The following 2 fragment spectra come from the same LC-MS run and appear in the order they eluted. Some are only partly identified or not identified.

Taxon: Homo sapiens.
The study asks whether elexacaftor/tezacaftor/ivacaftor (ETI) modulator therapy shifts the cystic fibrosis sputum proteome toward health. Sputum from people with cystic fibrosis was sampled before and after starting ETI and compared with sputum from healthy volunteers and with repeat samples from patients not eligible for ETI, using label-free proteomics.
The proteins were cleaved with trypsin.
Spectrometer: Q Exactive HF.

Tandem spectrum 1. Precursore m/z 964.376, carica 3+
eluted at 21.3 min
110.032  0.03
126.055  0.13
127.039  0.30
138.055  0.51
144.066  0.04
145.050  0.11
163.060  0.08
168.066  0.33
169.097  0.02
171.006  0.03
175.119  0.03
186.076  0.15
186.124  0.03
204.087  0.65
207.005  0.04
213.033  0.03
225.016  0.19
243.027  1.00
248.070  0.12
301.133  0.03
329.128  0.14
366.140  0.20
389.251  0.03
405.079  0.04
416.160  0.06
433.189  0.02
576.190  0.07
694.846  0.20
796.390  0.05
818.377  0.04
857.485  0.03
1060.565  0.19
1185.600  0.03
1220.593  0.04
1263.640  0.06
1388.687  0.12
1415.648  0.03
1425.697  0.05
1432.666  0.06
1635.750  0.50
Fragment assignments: none
Proposed peptide: no reliable match

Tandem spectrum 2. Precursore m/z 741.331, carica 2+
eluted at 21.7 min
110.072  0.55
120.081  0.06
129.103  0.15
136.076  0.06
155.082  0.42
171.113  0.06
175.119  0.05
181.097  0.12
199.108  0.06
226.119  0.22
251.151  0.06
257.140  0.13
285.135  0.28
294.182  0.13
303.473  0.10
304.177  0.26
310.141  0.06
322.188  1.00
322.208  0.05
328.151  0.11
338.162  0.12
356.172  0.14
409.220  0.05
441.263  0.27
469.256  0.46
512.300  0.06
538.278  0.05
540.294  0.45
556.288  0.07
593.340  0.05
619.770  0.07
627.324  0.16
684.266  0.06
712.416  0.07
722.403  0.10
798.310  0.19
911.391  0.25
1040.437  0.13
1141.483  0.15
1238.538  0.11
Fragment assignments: 294.182 is y2; 684.266 is y5; 798.310 is y6; 911.391 is y7; 1040.437 is y8; 1141.483 is y9; 1238.538 is y10; 619.770 is y10^2+; 129.103 is y1-H2O; 155.082 is b2-H2O; 226.119 is b3-H2O; 310.141 is int PTE-H2O; 328.151 is int PTE; 120.081 is immonium F
Proposed peptide: ATAPTELNC(cam)DDFK, firm
Molecular formula: C62H96N16O24S | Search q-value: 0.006